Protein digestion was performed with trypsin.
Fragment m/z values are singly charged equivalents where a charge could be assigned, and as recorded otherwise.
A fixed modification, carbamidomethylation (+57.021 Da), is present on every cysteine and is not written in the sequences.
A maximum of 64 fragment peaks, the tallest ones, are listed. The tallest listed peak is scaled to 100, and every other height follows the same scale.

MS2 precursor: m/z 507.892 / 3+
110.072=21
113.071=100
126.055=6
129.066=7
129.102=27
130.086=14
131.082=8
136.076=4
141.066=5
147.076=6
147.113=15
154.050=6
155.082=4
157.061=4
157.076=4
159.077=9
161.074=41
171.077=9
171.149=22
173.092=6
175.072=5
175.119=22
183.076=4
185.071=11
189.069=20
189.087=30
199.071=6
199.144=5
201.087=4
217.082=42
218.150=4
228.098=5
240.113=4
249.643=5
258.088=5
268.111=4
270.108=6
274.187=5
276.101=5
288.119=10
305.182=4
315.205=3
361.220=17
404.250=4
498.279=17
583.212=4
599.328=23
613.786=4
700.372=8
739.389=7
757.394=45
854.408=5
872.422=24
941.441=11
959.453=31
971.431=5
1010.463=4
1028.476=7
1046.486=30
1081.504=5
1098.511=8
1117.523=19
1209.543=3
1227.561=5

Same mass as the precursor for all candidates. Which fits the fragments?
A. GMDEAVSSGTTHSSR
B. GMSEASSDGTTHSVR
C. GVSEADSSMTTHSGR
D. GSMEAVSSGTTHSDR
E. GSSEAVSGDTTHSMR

B, that is, GMSEASSDGTTHSVR. Ion types: b and y; matched: 2 for A, 14 for B, 1 for C, 4 for D and 1 for E.

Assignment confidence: very high, 99%
Peak labels: immonium H = 110.072 | AS-CO internal = 131.082 | AS-H2O internal = 141.066 | SS-CO internal = 147.076 | SS-H2O internal = 157.061 | AS internal = 159.077 | a2 = 161.074 | EA-CO internal = 173.092 | SS internal = 175.072 | y1 = 175.119 | EA-H2O internal = 183.076 | b2 = 189.069 | SE-CO internal = 189.087 | SE-H2O internal = 199.071 | EA internal = 201.087 | SE internal = 217.082 | y4²⁺ = 249.643 | b3-H2O = 258.088 | SEA-H2O internal = 270.108 | y2 = 274.187 | b3 = 276.101 | SEA internal = 288.119 | y3 = 361.220 | y4 = 498.279 | y5 = 599.328 | y6 = 700.372 | y7-H2O = 739.389 | y7 = 757.394 | y8-H2O = 854.408 | y8 = 872.422 | y9-H2O = 941.441 | y9 = 959.453 | y10-H2O = 1028.476 | y10 = 1046.486 | y11 = 1117.523